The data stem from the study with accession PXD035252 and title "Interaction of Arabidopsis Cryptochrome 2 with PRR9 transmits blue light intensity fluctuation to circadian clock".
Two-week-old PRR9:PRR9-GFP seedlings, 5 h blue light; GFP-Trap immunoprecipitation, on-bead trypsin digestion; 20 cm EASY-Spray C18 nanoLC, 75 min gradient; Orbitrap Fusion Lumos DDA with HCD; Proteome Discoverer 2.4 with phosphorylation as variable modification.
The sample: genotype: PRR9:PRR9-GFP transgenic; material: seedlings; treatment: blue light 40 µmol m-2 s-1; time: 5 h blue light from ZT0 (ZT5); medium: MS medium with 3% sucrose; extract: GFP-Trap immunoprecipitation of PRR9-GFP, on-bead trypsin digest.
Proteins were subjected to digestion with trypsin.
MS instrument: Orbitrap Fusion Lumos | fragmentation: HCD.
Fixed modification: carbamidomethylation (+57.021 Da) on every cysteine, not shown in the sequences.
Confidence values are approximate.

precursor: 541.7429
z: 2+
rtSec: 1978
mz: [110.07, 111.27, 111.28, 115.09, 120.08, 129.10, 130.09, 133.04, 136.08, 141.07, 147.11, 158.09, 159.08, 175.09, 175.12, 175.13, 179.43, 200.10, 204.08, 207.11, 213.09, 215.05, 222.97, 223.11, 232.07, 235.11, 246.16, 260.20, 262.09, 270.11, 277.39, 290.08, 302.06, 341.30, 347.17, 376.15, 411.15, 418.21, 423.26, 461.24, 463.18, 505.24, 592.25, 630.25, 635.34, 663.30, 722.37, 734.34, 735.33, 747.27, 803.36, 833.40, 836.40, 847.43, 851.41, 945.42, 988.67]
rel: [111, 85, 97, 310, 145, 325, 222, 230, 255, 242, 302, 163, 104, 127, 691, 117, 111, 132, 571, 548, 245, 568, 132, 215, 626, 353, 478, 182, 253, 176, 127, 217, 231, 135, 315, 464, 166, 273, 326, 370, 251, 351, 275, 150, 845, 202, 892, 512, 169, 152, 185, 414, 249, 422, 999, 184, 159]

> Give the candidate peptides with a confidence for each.
1. ACESPDYIK: 99%

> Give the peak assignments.
129.10 y1-H2O
130.09 y1-NH3
133.04 immonium C(cam)
136.08 immonium Y
147.11 y1
204.08 a2
232.07 b2
260.20 y2
376.15 int. PDY
423.26 y3
463.18 int. SPDY
635.34 y5
722.37 y6
833.40 y7-H2O
851.41 y7

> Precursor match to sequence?
m/z (calc) = 541.7448; error = -3.5 ppm.

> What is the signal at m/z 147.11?
Peak at m/z 147.11, assigned y1: the last residue (K), charge 1+.

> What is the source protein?
Tubulin gamma-2 chain (TUBG2, P38558), residues 440 to 448 (shared; other genes: 2).